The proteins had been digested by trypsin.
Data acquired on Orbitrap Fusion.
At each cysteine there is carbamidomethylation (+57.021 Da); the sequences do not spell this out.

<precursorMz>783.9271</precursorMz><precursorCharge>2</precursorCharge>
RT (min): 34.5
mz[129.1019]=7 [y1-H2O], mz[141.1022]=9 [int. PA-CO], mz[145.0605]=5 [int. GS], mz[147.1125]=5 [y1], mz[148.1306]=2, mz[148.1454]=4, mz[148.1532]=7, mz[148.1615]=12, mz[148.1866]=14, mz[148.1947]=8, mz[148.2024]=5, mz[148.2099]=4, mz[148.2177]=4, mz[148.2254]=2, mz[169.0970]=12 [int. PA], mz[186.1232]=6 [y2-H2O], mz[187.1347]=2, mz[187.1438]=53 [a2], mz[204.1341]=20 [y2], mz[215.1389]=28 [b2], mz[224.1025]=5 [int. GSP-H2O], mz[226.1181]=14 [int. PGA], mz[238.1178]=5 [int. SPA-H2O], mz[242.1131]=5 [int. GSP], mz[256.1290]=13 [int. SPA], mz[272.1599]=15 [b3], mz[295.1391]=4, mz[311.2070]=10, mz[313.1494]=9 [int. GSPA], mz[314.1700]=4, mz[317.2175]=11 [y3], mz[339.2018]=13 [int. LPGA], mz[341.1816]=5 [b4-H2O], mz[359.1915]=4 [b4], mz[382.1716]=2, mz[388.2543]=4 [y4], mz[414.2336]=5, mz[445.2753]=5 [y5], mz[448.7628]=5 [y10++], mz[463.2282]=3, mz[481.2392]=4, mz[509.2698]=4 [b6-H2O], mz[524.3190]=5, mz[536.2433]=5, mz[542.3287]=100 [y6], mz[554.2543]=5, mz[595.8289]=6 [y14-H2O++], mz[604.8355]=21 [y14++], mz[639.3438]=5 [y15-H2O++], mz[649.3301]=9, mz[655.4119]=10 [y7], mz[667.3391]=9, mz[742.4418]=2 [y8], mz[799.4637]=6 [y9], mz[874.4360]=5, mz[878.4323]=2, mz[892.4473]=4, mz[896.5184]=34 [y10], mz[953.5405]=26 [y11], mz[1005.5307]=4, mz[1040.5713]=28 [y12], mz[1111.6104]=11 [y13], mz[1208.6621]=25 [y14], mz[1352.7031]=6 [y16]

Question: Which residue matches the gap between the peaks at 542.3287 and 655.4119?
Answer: The interval measures 113.0832 and matches leucine or isoleucine (L/I), residue mass 113.0841.

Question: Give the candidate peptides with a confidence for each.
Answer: TLGSPASGPGSLPGAIGK
Confidence: almost certain

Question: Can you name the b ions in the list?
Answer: b2, b3 and b4.

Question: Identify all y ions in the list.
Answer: y1, y2, y3, y4, y5, y6, y7, y8, y9, y10, y11, y12, y13, y14 and y16.

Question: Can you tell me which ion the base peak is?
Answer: At m/z 542.3287: y6, corresponding to the last 6 residues (PGAIGK), charge 1+.